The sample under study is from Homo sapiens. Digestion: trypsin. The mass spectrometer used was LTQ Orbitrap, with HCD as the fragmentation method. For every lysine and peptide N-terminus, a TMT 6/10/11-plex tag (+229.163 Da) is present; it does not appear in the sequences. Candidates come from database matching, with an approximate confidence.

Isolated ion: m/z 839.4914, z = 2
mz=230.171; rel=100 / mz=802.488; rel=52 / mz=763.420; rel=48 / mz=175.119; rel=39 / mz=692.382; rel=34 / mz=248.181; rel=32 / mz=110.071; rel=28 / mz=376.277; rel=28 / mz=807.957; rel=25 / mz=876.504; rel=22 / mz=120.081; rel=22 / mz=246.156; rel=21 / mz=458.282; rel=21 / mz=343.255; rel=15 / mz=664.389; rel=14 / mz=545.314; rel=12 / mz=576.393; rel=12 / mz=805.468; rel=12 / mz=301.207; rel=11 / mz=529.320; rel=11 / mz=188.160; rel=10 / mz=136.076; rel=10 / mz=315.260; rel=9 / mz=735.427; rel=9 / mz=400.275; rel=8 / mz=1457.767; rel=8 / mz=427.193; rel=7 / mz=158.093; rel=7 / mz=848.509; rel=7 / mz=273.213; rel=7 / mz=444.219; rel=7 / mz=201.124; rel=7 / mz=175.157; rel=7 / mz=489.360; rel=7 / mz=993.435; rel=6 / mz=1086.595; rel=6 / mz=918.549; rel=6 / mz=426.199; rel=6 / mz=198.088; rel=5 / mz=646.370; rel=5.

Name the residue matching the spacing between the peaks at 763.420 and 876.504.
Observed difference: 113.084. Matching residue: leucine or isoleucine (L/I). Residue mass: 113.084.

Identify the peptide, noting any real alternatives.
LDSFAIPESLK (very likely)

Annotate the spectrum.
- 376.28: y(1) +K
- 489.36: y(2) +L
- 576.39: y(3) +S
- 802.49: y(5) +PE
- 343.26: b(1) +L
- 458.28: b(2) +D
- 545.31: b(3) +S
- 692.38: b(4) +F
- 763.42: b(5) +A
- 876.50: b(6) +I
- 315.26: a(1)
- 664.39: a(4)
- 735.43: a(5)
- 848.51: a(6)
- 201.12: SL internal
- 120.08: F immonium
- 230.17: intact tag

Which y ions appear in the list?
y1, y2, y3 and y5.

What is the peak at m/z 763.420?
The ion at m/z 763.420 is b(5), corresponding to the first 5 residues (LDSFA), charge 1+.